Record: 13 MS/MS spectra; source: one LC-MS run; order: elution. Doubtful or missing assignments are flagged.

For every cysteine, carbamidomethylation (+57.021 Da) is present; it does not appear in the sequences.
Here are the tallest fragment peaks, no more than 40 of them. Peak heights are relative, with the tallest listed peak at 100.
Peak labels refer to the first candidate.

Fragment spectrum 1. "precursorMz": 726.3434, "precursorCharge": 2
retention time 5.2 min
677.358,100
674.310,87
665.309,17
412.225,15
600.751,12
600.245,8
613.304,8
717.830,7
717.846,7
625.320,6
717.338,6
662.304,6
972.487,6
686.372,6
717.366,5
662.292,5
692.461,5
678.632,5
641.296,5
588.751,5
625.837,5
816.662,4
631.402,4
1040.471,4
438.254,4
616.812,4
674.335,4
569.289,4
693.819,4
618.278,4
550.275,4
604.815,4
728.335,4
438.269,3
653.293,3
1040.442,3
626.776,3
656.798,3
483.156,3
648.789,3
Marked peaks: y4 (412.225); y10 (972.487); b5 (674.310); b9 (1040.471); b12^2 +GHA (653.293); p-H3PO4^2 (677.358); p-H2O^2 (717.338); p-NH3^2 (717.830)
Candidates, best first: {"RRS(ph)PPPGPDGHAK": 0.90}
Modifications: phosphorylation on S3 | Molecular formula: C58H95N22O20P | Error: -7.4 ppm | Stretches of unproven order: R1-S3, P6-D9, G10-A12

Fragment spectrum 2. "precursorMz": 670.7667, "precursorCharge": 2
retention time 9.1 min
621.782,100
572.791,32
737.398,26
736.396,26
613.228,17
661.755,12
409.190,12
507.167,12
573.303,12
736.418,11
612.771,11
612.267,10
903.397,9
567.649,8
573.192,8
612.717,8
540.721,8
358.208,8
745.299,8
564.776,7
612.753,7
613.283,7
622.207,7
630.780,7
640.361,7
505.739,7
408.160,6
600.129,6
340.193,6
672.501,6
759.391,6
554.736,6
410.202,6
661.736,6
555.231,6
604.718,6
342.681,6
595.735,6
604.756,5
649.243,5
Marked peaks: y3 +PNK (358.208); y7 (736.396); y8 +S(ph) (903.397); b4-H3PO4 (507.167); p-H3PO4^2 (621.782); p-H2O^2 (661.755)
Candidates, best first: {"RNS(ph)S(ph)PPPSPNK": 0.85}
Modifications: phosphorylation on S3 and phosphorylation on S4 | Molecular formula: C49H83N17O23P2 | Error: -10.0 ppm | Stretches of unproven order: R1-S3, P5-S8, P9-K11

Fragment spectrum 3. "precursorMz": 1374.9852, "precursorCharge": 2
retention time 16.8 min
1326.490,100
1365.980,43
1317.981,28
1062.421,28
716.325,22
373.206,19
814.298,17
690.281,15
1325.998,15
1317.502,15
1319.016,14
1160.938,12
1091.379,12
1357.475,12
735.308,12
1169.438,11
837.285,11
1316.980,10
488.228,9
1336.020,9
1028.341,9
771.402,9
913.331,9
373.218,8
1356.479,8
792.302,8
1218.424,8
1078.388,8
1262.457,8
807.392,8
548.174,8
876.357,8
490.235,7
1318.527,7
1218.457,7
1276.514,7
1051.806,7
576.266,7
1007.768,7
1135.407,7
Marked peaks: y3 +PEK (373.206); y4 +D (488.228); y6 +SD (690.281); y8 +GE (876.357); y10 +GE (1062.421); p-H3PO4^2 (1325.998); p-H2O^2 (1365.980); internal PS(ph)PAD (548.174)
Candidates, best first: {"EGQPS(ph)PADEKGNDS(ph)DGEGESDDPEK": 0.60}

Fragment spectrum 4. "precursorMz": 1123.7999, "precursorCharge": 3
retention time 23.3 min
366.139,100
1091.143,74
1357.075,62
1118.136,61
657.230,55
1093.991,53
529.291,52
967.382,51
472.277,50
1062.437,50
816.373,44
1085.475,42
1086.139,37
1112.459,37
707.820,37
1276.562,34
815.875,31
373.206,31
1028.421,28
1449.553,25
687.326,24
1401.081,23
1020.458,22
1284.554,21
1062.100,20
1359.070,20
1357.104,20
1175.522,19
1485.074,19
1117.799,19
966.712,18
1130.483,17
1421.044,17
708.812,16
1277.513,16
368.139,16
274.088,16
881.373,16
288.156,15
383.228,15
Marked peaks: y6 (687.326); y7 +E (816.373); y12^2 (707.820); y19^2 (1130.483); y24^2 (1421.044); y25^2 +G (1449.553); y26^2 +A (1485.074); b3 +VST (288.156); b5 +LA (472.277); b6 +G (529.291); b23^2 (1277.513); b4-H2O (383.228); p-H3PO4^3 (1091.143); p-H2O^3 (1117.799); p-NH3^3 (1118.136); internal STLA (373.206)
Candidates, best first: {"VSTLAGPSS(ph)DDENEEESKPEKEDEPQEDAK": 0.45, "VSTLAGPS(ph)SDDENEEESKPEKEDEPQEDAK": 0.30, "VSTLAGPSSDDENEEES(ph)KPEKEDEPQEDAK": 0.10}

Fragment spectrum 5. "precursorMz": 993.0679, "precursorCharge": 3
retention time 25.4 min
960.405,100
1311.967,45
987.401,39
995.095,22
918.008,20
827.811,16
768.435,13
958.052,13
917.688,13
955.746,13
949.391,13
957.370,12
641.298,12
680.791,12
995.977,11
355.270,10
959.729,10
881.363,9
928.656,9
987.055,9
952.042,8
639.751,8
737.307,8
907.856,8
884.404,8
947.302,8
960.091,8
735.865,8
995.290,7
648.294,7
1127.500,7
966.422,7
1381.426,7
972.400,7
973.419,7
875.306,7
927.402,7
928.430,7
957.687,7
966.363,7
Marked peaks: y5 (641.298); y12^2 (737.307); y13^2 +T(ph) (827.811); y21^2 (1311.967); b3 +LLK (355.270); p-H3PO4^3 (960.405); p-H2O^3 (987.055); p-NH3^3 (987.401)
Candidates, best first: {"LLKPGEEPS(ph)EYT(ph)DEEDTKDHNKQD": 0.30, "LLKPGEEPS(ph)EYTDEEDT(ph)KDHNKQD": 0.20}

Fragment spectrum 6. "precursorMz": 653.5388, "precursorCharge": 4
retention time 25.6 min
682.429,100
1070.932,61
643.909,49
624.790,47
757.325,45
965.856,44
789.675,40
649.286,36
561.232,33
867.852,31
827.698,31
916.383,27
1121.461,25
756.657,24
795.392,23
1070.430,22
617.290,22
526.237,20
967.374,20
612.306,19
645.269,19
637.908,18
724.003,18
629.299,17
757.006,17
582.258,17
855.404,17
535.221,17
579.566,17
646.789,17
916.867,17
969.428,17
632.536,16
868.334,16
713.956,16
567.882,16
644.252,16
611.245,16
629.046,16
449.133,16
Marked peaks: y5 (612.306); y8 +DNQ (969.428); y10^2 +GH (582.258); y16^3 (643.909); y18^2 +PL (1070.430); y18^3 (713.956); y19^3 +K (756.657); y20^3 +V (789.675); b6 (682.429); y15-H3PO4^2 (867.852); p-H3PO4^4 (629.046); p-NH3^4 (649.286); p-H3PO4^4 iso1 (629.299)
Candidates, best first: {"MLVKPLPDS(ph)EEEGHDNQEAHQK": 0.90}
Modifications: phosphorylation on S9 | Molecular formula: C106H168N31O42PS | Error: -6.1 ppm | Stretches of unproven order: M1-L2, P5-L6, P7-E12, G13-H14, D15-Q17, E18-K22

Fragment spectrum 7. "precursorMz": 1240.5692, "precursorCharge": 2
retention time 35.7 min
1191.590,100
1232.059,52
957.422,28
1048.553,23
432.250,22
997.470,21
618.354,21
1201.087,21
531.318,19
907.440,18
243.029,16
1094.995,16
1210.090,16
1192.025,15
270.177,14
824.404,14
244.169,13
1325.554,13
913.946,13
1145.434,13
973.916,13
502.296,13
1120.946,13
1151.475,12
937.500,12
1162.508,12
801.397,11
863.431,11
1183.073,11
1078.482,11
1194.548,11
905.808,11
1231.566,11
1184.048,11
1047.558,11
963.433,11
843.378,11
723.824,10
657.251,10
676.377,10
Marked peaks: y4 (432.250); y5 +V (531.318); y6 +S (618.354); y23^2 (1162.508); b3 +VGL (270.177); b9 (824.404); y19-H3PO4^2 (907.440); p-H2O^2 (1231.566); p-NH3^2 (1232.059)
Candidates, best first: {"VGLSPDSPAGDRNSVGS(ph)EGSVGSIR": 0.25, "VGLSPDSPAGDRNS(ph)VGSEGSVGSIR": 0.20, "VGLSPDS(ph)PAGDRNSVGSEGSVGSIR": 0.20, "VGLSPDSPAGDRNSVGSEGS(ph)VGSIR": 0.15}

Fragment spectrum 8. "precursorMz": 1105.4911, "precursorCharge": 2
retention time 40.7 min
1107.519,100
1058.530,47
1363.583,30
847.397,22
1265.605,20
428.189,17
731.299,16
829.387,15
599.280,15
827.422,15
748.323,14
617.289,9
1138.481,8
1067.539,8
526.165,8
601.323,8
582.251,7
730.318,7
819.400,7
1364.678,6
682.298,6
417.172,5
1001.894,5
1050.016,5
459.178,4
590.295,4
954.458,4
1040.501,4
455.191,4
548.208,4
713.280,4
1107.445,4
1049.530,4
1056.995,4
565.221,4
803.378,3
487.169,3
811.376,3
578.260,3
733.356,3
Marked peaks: y5 (601.323); y7 +PE (827.422); y10 +SGS(ph) (1138.481); y12 +PQ (1363.583); y12^2 (682.298); b4 (417.172); b6 +SL (617.289); b7 +M (748.323); b8 +V (847.397); y10-H3PO4 (1040.501); y12-H3PO4 (1265.605); y13-H3PO4 (1364.678); b6-H2O (599.280); b7-H2O (730.318); b7-NH3 (731.299); b8-H2O (829.387); a8 (819.400)
Candidates, best first: {"NSSQSLMVPQSGS(ph)PEPESIR": 0.80, "NSSQSLMVPQS(ph)GSPEPESIR": 0.10}

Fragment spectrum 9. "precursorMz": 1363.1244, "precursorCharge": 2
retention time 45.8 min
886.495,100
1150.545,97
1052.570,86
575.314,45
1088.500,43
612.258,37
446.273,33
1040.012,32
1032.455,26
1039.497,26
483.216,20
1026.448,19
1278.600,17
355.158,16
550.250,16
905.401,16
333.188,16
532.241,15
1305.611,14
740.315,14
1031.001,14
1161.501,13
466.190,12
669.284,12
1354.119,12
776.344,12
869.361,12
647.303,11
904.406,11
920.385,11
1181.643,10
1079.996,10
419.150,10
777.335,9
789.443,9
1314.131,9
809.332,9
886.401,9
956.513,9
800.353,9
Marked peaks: y3 +TGR (333.188); y4 +L (446.273); y5 +E (575.314); b10 (1150.545); p-H3PO4^2 (1314.131); p-H2O^2 (1354.119)
Candidates, best first: {"MQAQDVSVYKT(ph)DT(ph)VPTLIELTGR": 0.10, "MQAQDVSVYKTDT(ph)VPT(ph)LIELTGR": 0.10, "MQAQDVSVYKT(ph)DTVPT(ph)LIELTGR": 0.10, "MQAQDVSVY(ph)KTDT(ph)VPTLIELTGR": 0.05}

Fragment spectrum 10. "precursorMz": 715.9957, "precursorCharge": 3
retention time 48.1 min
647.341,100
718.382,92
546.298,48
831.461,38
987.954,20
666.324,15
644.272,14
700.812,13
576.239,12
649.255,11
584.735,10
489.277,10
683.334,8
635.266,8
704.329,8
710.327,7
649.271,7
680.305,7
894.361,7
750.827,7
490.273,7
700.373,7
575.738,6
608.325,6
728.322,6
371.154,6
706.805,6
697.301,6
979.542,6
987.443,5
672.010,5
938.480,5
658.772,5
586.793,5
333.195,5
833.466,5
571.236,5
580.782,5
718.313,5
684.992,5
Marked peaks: y4 (489.277); y5 +G (546.298); y6 +T (647.341); y7 +A (718.382); y8 +L (831.461); b10^2 (584.735); y7-H2O (700.373); b4-H2O (371.154); p-NH3^3 (710.327)
Candidates, best first: {"ATSEIFHS(ph)QSFLATGSNLR": 0.40, "ATSEIFHSQS(ph)FLATGSNLR": 0.25, "ATS(ph)EIFHSQSFLATGSNLR": 0.20}

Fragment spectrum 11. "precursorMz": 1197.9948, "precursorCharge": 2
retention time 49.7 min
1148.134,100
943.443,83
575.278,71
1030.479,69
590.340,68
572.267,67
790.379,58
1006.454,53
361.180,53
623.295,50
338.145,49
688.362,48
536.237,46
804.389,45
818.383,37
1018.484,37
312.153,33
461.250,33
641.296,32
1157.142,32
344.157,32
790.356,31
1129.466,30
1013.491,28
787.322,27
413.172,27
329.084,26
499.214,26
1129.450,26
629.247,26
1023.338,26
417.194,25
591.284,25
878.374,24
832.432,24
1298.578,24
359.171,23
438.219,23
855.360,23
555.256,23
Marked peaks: y3 +ADR (361.180); y5 +DV (575.278); y6 +L (688.362); b8 (818.383); b10 +MG (1006.454); y3-NH3 (344.157); y9-H3PO4 (943.443); y10-H3PO4 (1030.479); y11-H2O^2 (629.247); b6-H2O (572.267)
Candidates, best first: {"SQSSSLLDMGNM(ox)SAS(ph)DLDVADR": 0.70, "SQSSSLLDM(ox)GNMS(ph)ASDLDVADR": 0.15}

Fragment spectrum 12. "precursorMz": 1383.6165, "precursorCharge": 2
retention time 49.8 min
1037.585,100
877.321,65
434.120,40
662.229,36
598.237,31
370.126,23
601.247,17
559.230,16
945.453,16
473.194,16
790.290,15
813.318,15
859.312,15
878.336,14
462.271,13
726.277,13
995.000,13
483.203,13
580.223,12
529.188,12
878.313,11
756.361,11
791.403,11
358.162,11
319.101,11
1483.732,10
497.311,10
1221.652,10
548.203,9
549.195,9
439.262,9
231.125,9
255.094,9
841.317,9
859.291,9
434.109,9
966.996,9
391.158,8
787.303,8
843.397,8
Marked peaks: y4 (462.271); y9 (1037.585); y17^2 (945.453); b2 +(ac)-M(ox)E (319.101); b3 +D (434.120); b5 +LD (662.229); b6 +Q (790.290); b7 +S (877.321); y11-H3PO4 (1221.652); y15-H3PO4^2 (791.403); b3-CH4SO (370.126); b4-CH4SO (483.203); b4-H2O (529.188); b5-CH4SO (598.237); b7-CH4SO (813.318); b7-H2O (859.312); internal EDL (358.162)
Candidates, best first: {"(ac)-M(ox)EDLDQSPLVSSSDS(ph)PPRPQPAFK": 0.75, "(ac)-M(ox)EDLDQSPLVSSS(ph)DSPPRPQPAFK": 0.05, "(ac)-M(ox)EDLDQSPLVS(ph)SSDSPPRPQPAFK": 0.05}

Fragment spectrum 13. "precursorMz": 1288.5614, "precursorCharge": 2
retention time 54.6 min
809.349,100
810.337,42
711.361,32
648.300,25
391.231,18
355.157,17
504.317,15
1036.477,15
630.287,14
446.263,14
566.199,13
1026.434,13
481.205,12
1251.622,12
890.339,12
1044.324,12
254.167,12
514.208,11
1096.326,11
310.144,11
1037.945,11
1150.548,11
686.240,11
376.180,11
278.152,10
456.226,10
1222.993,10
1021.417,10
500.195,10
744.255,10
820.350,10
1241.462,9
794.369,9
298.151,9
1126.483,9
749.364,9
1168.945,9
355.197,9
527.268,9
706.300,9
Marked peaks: y7 (809.349); y10 +LDI (1150.548); b6 (648.300); y3-H2O (355.197); y7-H3PO4 (711.361); b4-H2O (355.157); b6-H2O (630.287)
Candidates, best first: {"DASVFQDESNM(ox)SVLDIPSAT(ph)PEK": 0.50, "DASVFQDESNM(ox)SVLDIPS(ph)ATPEK": 0.10}

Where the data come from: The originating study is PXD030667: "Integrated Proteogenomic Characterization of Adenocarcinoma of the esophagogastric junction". The sample material stems from Homo sapiens. The protease used was trypsin. Data acquired on autoflex.